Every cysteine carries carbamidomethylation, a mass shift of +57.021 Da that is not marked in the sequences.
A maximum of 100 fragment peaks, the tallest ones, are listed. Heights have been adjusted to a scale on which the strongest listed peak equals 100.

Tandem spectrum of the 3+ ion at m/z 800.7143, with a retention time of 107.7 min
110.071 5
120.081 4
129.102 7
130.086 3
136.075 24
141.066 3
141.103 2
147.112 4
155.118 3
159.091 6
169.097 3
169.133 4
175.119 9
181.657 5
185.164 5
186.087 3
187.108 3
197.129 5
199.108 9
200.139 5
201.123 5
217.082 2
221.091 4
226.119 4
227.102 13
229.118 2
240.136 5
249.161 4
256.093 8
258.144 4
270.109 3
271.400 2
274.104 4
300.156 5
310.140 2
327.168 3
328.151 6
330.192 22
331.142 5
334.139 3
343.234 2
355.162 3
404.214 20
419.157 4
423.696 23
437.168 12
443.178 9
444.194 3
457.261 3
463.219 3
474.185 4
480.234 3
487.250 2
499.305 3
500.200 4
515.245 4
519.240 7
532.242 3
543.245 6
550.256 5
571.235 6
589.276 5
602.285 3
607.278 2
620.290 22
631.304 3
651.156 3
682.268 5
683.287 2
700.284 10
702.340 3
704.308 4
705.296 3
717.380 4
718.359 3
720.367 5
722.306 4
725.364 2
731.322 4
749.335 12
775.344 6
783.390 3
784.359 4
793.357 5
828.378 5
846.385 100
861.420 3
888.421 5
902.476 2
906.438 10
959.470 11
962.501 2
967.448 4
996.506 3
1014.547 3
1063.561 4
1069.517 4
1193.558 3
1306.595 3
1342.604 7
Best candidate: WGSLYDALYGTDVIPETDGAEK
Confidence: very strong, 99%
Elemental formula: C108H158N24O38
Matched intensity: 64%
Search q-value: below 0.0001
Source protein: Malate synthase G (glcB, P9WK17)
Protein positions: 135-156
Organism: Mycobacterium tuberculosis
Observed mass: 2399.121 Da
Residues the ladder does not order: W1-S3, L4-Y5, G10-D12, G19-E21
Labelled peaks:
y1-18	129.102
y1-17	130.086
imm. Y	136.075
y1	147.112
imm. W	159.091
PE-28 internal	199.108
SL internal	201.123
TD internal	217.082
YG internal	221.091
PE internal	227.102
GTD-18 internal	256.093
y2-18	258.144
GTD internal	274.104
DAL internal	300.156
PET-18 internal	310.140
PET internal	328.151
b3	331.142
y4	404.214
y8^2+	423.696
YGTD internal	437.168
PETD internal	443.178
LYDA internal	463.219
y9^2+	480.234
PETDG internal	500.200
y5	519.240
PETDGA internal	571.235
b5-18	589.276
y6-18	602.285
b5	607.278
y6	620.290
b6-18	704.308
b6	722.306
y7-18	731.322
y7	749.335
b7-18	775.344
b7	793.357
y8-18	828.378
y8	846.385
b8-18	888.421
b8	906.438
y9	959.470
b9	1069.517
b12	1342.604

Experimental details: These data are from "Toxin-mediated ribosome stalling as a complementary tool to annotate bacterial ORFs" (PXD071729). Derived from Mycobacterium tuberculosis H37Rv. The digest was prepared with trypsin. Run on Orbitrap Eclipse.